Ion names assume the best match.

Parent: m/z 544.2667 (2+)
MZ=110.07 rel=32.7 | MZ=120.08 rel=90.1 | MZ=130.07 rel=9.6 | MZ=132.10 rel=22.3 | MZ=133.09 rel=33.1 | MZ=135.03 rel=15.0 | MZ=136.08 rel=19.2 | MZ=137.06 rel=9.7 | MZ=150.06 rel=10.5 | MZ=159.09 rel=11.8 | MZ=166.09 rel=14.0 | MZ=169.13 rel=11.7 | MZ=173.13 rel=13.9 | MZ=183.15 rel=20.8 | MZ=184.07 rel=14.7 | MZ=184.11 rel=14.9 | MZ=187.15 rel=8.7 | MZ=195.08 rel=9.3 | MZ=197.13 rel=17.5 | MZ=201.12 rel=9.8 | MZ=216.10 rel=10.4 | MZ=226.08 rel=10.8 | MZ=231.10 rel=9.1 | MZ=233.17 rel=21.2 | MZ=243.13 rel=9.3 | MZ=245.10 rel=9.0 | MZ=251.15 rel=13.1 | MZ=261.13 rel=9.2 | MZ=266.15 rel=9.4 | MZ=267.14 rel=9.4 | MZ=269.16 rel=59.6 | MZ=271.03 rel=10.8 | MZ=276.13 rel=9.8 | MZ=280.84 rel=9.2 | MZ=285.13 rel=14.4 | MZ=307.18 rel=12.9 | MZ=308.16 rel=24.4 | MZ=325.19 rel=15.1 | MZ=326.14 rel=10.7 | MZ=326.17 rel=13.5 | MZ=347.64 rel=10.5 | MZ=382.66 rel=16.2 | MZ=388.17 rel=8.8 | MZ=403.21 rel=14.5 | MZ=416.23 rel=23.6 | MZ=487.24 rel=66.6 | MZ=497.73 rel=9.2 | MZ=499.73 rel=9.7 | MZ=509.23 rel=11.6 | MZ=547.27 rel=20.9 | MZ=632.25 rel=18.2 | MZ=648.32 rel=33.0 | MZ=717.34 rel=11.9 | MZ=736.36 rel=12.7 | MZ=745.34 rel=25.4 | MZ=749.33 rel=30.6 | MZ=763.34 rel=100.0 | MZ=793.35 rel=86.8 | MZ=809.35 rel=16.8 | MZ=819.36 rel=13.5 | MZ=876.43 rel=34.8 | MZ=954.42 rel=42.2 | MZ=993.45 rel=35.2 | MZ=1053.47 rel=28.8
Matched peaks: y1 +L = 132.10, y2 +H = 269.16, y3 +F = 416.23, y4 +M = 547.27, y5 +T = 648.32, y6 +D = 763.34, y7 +I = 876.43, y8++ +P = 487.24, b3 +NPI = 325.19, b7 = 819.36, y2-H2O = 251.15, y6-H2O = 745.34, b2-NH3 = 195.08, b3-H2O = 307.18, b3-NH3 = 308.16, a2 = 184.11, internal FH = 285.13, internal PID = 326.17, imm(H) = 110.07, imm(F) = 120.08
Top candidate: NPIDTMFHL
Estimated confidence: near certain
Could also be: none
PTMs: none; Mass error: +1.9 ppm; Intensity explained: 47%; Bonds covered: 8 of 8; From protein: Solute carrier family 35 member C2 (SLC35C2, Q9NQQ7); Neutral mass: 1086.519 Da; Order not fixed by the main ion series: none

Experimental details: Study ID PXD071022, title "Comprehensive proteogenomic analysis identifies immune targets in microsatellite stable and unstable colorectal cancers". Biological source: Homo sapiens. Frozen tumour tissue was homogenised and lysed in CHAPS. MHC I complexes were immunoprecipitated with W6/32, eluted with acid and peptides desalted on C18 stage tips. Runs used a nanoLC Aurora 25 cm C18 column with a 106 min gradient on an Orbitrap Ascend in DDA mode. Recorded for this sample: material: primary tumor tissue (rectum); clinical group: rectum adenocarcinoma; extract: HLA class I peptides (W6/32 immunoprecipitation). Protease digestion: not performed. Tandem mass spectra were obtained on Orbitrap Ascend.